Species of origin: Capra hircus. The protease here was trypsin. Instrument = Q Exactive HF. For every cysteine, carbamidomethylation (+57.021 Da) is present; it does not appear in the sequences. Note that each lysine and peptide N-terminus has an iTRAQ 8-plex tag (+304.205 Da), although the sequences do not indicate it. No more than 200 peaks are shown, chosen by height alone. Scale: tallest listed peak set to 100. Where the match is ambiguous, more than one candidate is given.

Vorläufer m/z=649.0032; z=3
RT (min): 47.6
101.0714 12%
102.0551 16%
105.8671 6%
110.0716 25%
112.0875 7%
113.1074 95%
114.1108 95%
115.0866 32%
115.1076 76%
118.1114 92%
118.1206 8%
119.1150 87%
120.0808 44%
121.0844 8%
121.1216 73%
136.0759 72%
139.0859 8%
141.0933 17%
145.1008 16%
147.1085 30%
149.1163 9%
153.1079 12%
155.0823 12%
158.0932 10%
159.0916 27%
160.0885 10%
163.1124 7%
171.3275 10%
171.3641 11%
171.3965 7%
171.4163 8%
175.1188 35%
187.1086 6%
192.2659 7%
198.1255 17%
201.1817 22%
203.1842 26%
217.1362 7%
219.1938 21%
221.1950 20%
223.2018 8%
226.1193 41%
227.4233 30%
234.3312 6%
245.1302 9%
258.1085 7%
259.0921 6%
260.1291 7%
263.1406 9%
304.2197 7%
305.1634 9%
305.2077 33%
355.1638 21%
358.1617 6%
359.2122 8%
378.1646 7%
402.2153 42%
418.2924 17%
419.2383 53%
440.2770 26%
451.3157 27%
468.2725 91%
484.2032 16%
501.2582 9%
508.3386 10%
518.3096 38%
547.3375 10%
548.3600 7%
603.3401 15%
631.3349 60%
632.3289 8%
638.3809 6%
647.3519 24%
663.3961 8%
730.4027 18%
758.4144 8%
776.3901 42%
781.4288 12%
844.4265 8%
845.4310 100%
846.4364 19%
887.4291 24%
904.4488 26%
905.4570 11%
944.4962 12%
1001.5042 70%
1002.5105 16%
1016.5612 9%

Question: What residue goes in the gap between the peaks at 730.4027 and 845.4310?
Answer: The distance between the peaks is 115.0283, which fits the residue mass of aspartate (D), 115.0269.

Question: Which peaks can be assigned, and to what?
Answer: {"175.1188": "y1", "419.2383": "y3", "518.3096": "y4", "647.3519": "y5", "776.3901": "y6", "904.4488": "y7", "1001.5042": "y8", "501.2582": "y8(2+)", "468.2725": "b1", "631.3349": "b2", "730.4027": "b3", "845.4310": "b4", "944.4962": "b5", "158.0932": "y1-17", "305.1634": "y2-17", "402.2153": "y3-17", "887.4291": "y7-17", "440.2770": "a1", "603.3401": "a2", "226.1193": "internal-PQ", "258.1085": "internal-QE", "259.0921": "internal-EE", "358.1617": "internal-EEV", "378.1646": "internal-YVD", "484.2032": "internal-PQEE", "101.0714": "immonium Q", "102.0551": "immonium E", "112.0875": "immonium R-17", "136.0759": "immonium Y", "113.1074": "reporter ion", "114.1108": "reporter ion", "115.1076": "reporter ion", "118.1114": "reporter ion", "118.1206": "reporter ion", "119.1150": "reporter ion", "121.1216": "reporter ion", "846.4364": "b4+i", "905.4570": "y7+i", "1002.5105": "y8+i"}

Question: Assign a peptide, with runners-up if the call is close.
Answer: YYVDVPQEEVPFR 99%

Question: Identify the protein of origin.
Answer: NIDO domain-containing protein (A0A8C2QXH3), residues 307 to 319; number of other genes with the same peptide: 2.

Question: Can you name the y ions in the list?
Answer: y1, y3, y4, y5, y6, y7 and y8.